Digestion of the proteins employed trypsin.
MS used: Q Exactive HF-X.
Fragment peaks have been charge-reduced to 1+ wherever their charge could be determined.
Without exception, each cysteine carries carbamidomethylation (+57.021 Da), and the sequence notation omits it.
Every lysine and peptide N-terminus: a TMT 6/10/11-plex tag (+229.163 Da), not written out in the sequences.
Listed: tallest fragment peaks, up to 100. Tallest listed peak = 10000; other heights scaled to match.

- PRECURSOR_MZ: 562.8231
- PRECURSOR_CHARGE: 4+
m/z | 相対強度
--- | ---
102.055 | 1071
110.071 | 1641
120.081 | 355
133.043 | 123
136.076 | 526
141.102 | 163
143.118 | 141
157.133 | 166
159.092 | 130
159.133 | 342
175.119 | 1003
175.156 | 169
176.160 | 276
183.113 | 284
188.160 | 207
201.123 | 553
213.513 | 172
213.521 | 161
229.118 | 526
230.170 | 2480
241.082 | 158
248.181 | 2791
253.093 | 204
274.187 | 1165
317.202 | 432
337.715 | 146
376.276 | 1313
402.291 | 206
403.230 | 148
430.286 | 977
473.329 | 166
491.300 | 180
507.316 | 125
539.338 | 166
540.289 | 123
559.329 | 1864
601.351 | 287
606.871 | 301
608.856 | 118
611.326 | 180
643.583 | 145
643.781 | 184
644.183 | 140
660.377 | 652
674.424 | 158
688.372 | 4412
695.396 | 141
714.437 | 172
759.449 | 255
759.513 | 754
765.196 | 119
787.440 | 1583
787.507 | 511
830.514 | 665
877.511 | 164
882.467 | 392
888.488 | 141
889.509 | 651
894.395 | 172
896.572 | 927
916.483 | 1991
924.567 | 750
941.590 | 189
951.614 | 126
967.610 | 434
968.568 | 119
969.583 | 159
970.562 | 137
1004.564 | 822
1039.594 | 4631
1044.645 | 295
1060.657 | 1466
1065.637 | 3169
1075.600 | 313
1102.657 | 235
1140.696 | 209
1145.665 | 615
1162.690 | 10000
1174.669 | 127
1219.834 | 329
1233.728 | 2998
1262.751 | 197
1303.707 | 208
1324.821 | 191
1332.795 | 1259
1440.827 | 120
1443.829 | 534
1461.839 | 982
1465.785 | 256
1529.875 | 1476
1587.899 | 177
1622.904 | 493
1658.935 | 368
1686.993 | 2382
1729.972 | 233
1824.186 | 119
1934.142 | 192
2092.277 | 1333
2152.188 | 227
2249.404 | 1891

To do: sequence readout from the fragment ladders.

The precursor appears at m/z 562.8231 with charge 4+; its neutral mass is 2247.263 Da.

Beginning at water plus a proton (19.018), read the y ions from the C-terminus:
y1 175.119: +156.101 = R
y2 274.187: +99.068 = V
y3 403.230: +129.043 = E
y4 540.289: +137.059 = H
y5 611.326: +71.037 = A
y7 1065.637: +454.311 = possibly K(+229.16) + P (order not shown)
y8 1162.690: +97.053 = P
y9 1233.728: +71.038 = A
y10 1332.795: +99.067 = V
y11 1461.839: +129.044 = E
Delta mass, final y ion to intact peptide (MH+): 786.43 = a gap that this step does not resolve

b series read N-terminus first; origin at a proton (1.007):
b1 317.202: +316.195 = S with the terminal +229.16
b2 430.286: +113.084 = L/I
b3 559.329: +129.043 = E
b4 688.372: +129.043 = E
b5 787.440: +99.068 = V
b6 916.483: +129.043 = E

Partial sequence: SLEEVEVAP(454.311 Da)AHEVR. Read L as L or I.

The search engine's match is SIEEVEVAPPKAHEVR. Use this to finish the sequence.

Gap 454.311 -> PK(tmt) (454.311)
Whole peptide: calculated 2247.263 Da, measured 2247.263.

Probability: 0.99
Identified fragments: 102.055 = E immonium, 110.071 = H immonium, 175.119 = y1, 201.123 = EV-CO internal, 229.118 = EV internal, 230.170 = tag ion, 274.187 = y2, 317.202 = b1, 402.291 = a2, 403.230 = y3, 430.286 = b2, 540.289 = y4, 559.329 = b3, 608.856 = y9-NH3^2, 611.326 = y5, 660.377 = a4, 688.372 = b4, 759.449 = a5, 787.440 = b5, 888.488 = a6, 889.509 = PPKAHE internal, 916.483 = b6, 1065.637 = y7, 1145.665 = y8-NH3, 1162.690 = y8, 1233.728 = y9, 1332.795 = y10, 1443.829 = y11-H2O, 1461.839 = y11